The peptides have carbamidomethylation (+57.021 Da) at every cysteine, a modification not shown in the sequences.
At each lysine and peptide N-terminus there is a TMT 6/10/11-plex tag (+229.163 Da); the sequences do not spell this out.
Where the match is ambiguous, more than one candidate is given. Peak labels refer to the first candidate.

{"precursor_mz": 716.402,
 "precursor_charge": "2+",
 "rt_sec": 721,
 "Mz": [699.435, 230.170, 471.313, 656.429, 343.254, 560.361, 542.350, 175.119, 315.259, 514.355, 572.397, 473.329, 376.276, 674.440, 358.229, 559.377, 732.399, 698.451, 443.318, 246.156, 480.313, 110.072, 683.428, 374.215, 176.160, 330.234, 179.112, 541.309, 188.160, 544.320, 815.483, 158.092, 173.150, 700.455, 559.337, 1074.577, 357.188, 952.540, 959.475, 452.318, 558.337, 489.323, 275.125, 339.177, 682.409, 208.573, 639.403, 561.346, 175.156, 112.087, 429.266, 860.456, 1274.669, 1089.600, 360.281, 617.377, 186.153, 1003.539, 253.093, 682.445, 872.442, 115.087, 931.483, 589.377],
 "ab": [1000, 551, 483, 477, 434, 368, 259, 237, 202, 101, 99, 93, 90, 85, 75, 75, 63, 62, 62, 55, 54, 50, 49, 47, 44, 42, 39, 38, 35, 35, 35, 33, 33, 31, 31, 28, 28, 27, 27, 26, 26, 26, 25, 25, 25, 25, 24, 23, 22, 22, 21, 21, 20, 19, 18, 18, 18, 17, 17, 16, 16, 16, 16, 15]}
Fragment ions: 376.276 (y1+ +K); 473.329 (y2+ +P); 560.361 (y3+ +S); 617.377 (y4+ +G); 1003.539 (y10+); 1074.577 (y11+ +A); 358.229 (b1+ +Q); 429.266 (b2+ +A); 872.442 (b9+); 959.475 (b10+ +S); 542.350 (y3-H2O+); 330.234 (a1+); 931.483 (a10+); 230.170 (whole tag)
Top hit: QAGGGGGTGSPK (prob. 0.99)
Formula: C54[13C]8H104N16[15N]2O20
Explained intensity: 27%
Residues the ladder does not order: G3-T8

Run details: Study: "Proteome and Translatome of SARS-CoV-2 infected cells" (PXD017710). Derived from Homo sapiens. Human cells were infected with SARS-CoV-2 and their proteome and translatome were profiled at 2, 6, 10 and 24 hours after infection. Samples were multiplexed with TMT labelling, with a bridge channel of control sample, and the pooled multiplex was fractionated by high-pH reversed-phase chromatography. The proteins had been digested by trypsin. Mass spectrometer Q Exactive HF, fragmentation HCD.